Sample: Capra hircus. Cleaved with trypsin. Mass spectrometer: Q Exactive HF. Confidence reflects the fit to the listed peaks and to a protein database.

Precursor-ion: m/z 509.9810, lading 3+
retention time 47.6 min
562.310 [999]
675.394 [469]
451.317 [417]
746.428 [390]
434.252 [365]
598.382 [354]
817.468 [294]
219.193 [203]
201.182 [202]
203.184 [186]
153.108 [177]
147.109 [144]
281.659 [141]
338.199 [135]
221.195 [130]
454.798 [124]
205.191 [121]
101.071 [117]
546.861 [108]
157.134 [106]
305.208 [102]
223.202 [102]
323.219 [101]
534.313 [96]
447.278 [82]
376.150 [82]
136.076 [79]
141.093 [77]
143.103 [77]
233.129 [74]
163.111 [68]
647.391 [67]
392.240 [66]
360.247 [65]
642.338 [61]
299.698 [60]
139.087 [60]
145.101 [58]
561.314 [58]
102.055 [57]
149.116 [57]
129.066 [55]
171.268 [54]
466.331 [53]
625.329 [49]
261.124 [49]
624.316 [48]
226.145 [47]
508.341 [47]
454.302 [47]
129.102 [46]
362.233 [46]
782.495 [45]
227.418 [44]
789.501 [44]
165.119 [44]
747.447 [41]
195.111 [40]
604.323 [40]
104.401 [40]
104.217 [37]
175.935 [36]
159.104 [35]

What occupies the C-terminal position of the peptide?
K (lysine).

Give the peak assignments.
y1 = 451.317; y2 = 598.382; y2 2+ = 299.698; y4 = 782.495; b1 = 434.252; b2 = 562.310; b3 = 675.394; b4 = 746.428; b5 = 817.468; a2 = 534.313; a3 = 647.391; immonium Q = 101.071; immonium E = 102.055; whole tag = 305.208

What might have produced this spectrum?
[iTRAQ8plex]-EQLAAIFK[iTRAQ8plex]
Estimated confidence: confident, 99%

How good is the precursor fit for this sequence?
The theoretical m/z is 509.9833, which gives an error of -4.6 ppm.

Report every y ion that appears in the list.
y1, y2 and y4.

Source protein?
Matrix remodeling associated 7 (MXRA7, A0A452DZF9), residues 156 to 163.